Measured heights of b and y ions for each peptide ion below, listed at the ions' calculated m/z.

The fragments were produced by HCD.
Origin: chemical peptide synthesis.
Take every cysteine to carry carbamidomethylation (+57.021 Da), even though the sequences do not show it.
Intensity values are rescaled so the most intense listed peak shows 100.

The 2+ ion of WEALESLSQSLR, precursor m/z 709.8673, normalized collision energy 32
[175.119,10%] y_1, [288.203,4%] y_2
[316.129,61%] b_2, [375.235,9%] y_3
[387.166,48%] b_3, [500.250,4%] b_4
[503.294,8%] y_4, [516.788,1%] y_9^2
[590.326,37%] y_5, [629.293,2%] b_5
[703.410,20%] y_6, [716.325,1%] b_6
[790.442,74%] y_7, [919.484,77%] y_8
[1032.568,45%] y_9, [1103.605,100%] y_10
[1232.648,23%] y_11

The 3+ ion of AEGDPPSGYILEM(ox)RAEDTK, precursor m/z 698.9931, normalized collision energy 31
[147.113,18%] y_1, [201.087,7%] b_2
[248.160,79%] y_2, [363.187,7%] y_3
[373.135,7%] b_4, [433.705,3%] y_7^2
[470.188,58%] b_5, [492.230,2%] y_4
[611.311,3%] y_10^2, [692.842,4%] y_11^2
[711.294,8%] b_8, [719.368,7%] y_6
[764.869,7%] y_13^2, [813.396,100%] y_14^2
[866.404,5%] y_7, [874.358,8%] b_9
[924.409,20%] b_17^2, [987.442,5%] b_10
[995.446,9%] y_8, [1108.530,12%] y_9
[1221.614,5%] y_10, [1384.678,3%] y_11

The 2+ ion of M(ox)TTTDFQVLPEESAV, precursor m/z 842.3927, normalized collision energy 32
[118.086,8%] y_1, [189.123,17%] y_2
[249.090,15%] b_2, [405.198,9%] y_4
[534.241,4%] y_5, [566.213,17%] b_5
[631.293,100%] y_6, [713.281,6%] b_6
[744.377,36%] y_7, [841.340,25%] b_7
[940.408,32%] b_8, [1053.492,14%] b_9

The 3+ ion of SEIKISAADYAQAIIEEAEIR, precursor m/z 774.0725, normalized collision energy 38
[175.119,24%] y_1, [288.203,33%] y_2
[330.166,15%] b_3, [417.246,9%] y_3
[458.243,4%] b_9^2, [488.283,24%] y_4
[539.774,12%] b_10^2, [571.345,3%] b_5
[575.293,6%] b_11^2, [586.320,3%] y_10^2
[617.325,32%] y_5, [639.322,5%] b_12^2
[658.377,3%] b_6, [674.841,7%] b_13^2
[729.414,4%] b_7, [746.368,60%] y_6
[800.451,8%] b_8, [859.452,100%] y_7
[915.478,44%] b_9, [972.536,55%] y_8
[1043.573,38%] y_9, [1078.542,16%] b_10
[1149.579,17%] b_11, [1171.632,11%] y_10
[1348.674,4%] b_13

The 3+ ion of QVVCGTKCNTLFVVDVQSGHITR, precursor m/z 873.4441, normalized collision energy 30
[175.119,9%] y_1, [228.134,36%] b_2
[276.167,13%] y_2, [327.203,21%] b_3
[449.249,7%] y_8^2, [487.233,7%] b_4
[506.762,8%] y_9^2, [526.310,8%] y_4
[544.255,5%] b_5, [556.296,25%] y_10^2
[574.763,13%] b_10^2, [583.331,28%] y_5
[631.305,13%] b_11^2, [645.302,7%] b_6
[670.363,46%] y_6, [704.839,22%] b_12^2
[754.373,15%] b_13^2, [798.422,57%] y_7
[861.421,9%] b_15^2, [897.490,43%] y_8
[987.515,6%] y_17^2, [1012.517,100%] y_9
[1066.549,11%] y_19^2, [1111.585,95%] y_10
[1146.565,15%] y_20^2, [1196.099,23%] y_21^2
[1210.654,47%] y_11, [1261.603,13%] b_11
[1357.722,39%] y_12

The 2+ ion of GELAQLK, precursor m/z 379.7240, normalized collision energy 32
[147.113,30%] y_1, [187.071,60%] b_2
[260.197,51%] y_2, [286.692,6%] y_5^2
[300.155,6%] b_3, [388.255,16%] y_3
[459.293,96%] y_4, [572.377,100%] y_5

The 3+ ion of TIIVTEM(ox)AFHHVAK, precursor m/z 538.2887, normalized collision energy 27
[147.113,5%] y_1, [215.139,29%] b_2
[218.150,4%] y_2, [317.218,1%] y_3
[328.223,5%] b_3, [454.277,5%] y_4
[478.742,3%] y_8^2, [543.263,8%] y_9^2
[593.787,31%] y_10^2, [643.322,33%] y_11^2
[699.864,100%] y_12^2, [738.405,2%] y_6
[756.406,1%] y_13^2, [956.477,3%] y_8
[1085.520,1%] y_9, [1186.567,3%] y_10

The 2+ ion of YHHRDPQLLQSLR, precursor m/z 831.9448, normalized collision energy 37
[175.119,39%] y_1, [301.130,33%] b_2
[438.188,10%] b_3, [503.294,6%] y_4
[524.260,16%] b_8^2, [580.802,9%] b_9^2
[681.884,16%] y_11^2, [709.316,46%] b_5
[954.573,100%] y_8, [1069.600,11%] y_9

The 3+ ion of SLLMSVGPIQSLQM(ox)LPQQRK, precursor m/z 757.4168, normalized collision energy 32
[147.113,5%] y_1, [201.123,100%] b_2
[303.214,3%] y_2, [314.207,53%] b_3
[431.272,3%] y_3, [445.248,5%] b_4
[656.384,62%] y_5, [686.872,10%] y_11^2
[769.468,11%] y_6, [791.940,36%] y_13^2
[820.451,78%] y_14^2, [869.985,22%] y_15^2
[913.501,58%] y_16^2, [916.503,13%] y_7
[979.022,34%] y_17^2, [1035.564,14%] y_18^2
[1044.562,17%] y_8, [1157.646,5%] y_9
[1244.678,17%] y_10, [1372.737,4%] y_11

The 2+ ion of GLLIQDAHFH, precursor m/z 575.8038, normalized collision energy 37
[156.077,52%] y_1, [171.113,98%] b_2
[284.197,100%] b_3, [303.145,67%] y_2
[377.667,4%] y_6^2, [397.281,3%] b_4
[440.204,39%] y_3, [490.751,2%] y_8^2
[511.241,40%] y_4, [626.268,45%] y_5
[711.404,22%] b_7, [754.327,39%] y_6
[867.411,49%] y_7, [980.495,11%] y_8